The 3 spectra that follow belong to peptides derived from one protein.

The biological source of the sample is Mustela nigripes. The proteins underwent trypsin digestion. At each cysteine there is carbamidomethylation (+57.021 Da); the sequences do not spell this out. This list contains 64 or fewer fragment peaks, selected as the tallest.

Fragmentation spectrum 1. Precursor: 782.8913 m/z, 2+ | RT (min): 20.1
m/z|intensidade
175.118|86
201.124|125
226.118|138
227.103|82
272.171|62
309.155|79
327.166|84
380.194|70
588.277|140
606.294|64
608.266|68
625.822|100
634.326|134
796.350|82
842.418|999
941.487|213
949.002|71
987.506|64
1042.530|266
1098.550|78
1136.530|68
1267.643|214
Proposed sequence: EPAPQTVPACELPR
P(correct): 0.99
Matched peaks: 175.118 (y1), 201.124 (internal TV), 226.118 (internal PQ), 227.103 (b2), 272.171 (y2), 309.155 (internal PQT-H2O), 327.166 (internal PQT), 634.326 (y11^2), 842.418 (y7), 941.487 (y8), 1042.530 (y9), 1267.643 (y11)

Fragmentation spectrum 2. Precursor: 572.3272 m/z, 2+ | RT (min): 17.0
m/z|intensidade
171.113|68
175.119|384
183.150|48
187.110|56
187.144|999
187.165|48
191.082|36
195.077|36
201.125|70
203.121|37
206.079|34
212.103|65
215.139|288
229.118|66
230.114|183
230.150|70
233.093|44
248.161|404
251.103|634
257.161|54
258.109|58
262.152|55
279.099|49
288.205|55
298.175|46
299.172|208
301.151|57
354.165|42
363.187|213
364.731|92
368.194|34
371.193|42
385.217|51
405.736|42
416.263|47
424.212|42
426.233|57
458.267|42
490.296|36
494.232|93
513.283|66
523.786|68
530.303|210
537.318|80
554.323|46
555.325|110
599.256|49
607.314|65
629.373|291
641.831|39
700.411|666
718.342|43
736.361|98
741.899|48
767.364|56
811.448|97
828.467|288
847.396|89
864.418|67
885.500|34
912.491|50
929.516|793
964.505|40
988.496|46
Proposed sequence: TITQAVNQIR
P(correct): 0.99
Matched peaks: 171.113 (internal AV), 175.119 (y1), 187.144 (a2), 212.103 (internal TQ-H2O), 215.139 (b2), 230.114 (internal TQ), 288.205 (y2), 298.175 (b3-H2O), 299.172 (internal QAV), 301.151 (internal TQA), 416.263 (y3), 426.233 (b4-H2O), 513.283 (y4-NH3), 530.303 (y4), 629.373 (y5), 700.411 (y6), 811.448 (y7-NH3), 828.467 (y7), 912.491 (y8-NH3), 929.516 (y8)

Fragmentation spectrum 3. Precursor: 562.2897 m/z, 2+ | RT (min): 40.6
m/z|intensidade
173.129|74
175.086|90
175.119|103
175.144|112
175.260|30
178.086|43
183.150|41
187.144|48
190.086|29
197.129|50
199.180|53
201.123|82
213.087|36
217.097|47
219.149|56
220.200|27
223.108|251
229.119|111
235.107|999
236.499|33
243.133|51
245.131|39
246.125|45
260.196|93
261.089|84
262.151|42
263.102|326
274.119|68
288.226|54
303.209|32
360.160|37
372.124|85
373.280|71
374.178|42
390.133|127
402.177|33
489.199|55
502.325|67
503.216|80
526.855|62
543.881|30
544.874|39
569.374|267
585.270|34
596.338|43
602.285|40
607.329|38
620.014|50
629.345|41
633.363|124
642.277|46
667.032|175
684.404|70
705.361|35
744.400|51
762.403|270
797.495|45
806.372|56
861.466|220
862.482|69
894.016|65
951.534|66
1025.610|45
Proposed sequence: DFVEMELLK
P(correct): 0.99
Matched peaks: 235.107 (a2), 260.196 (y2), 263.102 (b2), 360.160 (internal VEM), 372.124 (internal EME-H2O), 373.280 (y3), 390.133 (internal EME), 489.199 (internal VEME), 502.325 (y4), 503.216 (internal EMEL), 633.363 (y5), 744.400 (y6-H2O), 762.403 (y6), 861.466 (y7)

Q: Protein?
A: Tektin (TEKT4, M3YWS4, Mustela putorius).

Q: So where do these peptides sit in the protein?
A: EPAPQTVPACELPR (11-24), DFVEMELLK (170-178), TITQAVNQIR (193-202).

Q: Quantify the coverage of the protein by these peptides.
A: Covered residues: 33/447 (7%).